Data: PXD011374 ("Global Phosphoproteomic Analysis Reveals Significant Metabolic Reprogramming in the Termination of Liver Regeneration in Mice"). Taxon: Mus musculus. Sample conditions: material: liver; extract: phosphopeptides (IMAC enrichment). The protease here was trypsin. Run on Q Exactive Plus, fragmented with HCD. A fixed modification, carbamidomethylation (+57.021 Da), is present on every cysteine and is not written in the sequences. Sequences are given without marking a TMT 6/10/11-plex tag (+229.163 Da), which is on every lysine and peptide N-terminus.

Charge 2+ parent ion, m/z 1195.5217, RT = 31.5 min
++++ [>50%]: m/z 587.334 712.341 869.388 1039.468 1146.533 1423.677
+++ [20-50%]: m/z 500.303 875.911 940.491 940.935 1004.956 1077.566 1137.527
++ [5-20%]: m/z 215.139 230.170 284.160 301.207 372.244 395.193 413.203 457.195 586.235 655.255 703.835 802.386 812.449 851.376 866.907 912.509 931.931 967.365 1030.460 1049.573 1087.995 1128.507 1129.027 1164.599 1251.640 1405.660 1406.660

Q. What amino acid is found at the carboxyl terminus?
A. Residue: valine (V).

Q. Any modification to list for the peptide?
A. Yes, as follows: phosphorylation on S18.

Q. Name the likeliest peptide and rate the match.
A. AAQSPQQHSSGDPTEEES(ph)PV, very likely

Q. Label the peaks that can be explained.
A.
  215.14 y2
  230.17 whole tag
  284.16 y3-H3PO4
  301.21 b1
  372.24 b2
  413.20 y4-H3PO4
  457.20 internal-PTEE
  500.30 b3
  586.24 internal-PTEEE
  587.33 b4
  703.84 b12-NH3 2+
  712.34 b12 2+
  802.39 b14-H2O 2+
  812.45 b6
  866.91 b15-H2O 2+
  869.39 y8-H3PO4
  875.91 b15 2+
  967.37 y8
  1004.96 b17 2+
  1039.47 b18-H3PO4 2+
  1049.57 a8
  1077.57 b8
  1088.00 b19-H3PO4 2+
  1146.53 parent-H3PO4 2+
  1164.60 b9
  1405.66 b12-H2O
  1406.66 b12-NH3
  1423.68 b12

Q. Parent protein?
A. Monocarboxylate transporter 1 (Slc16a1, P53986), residues 474 to 493.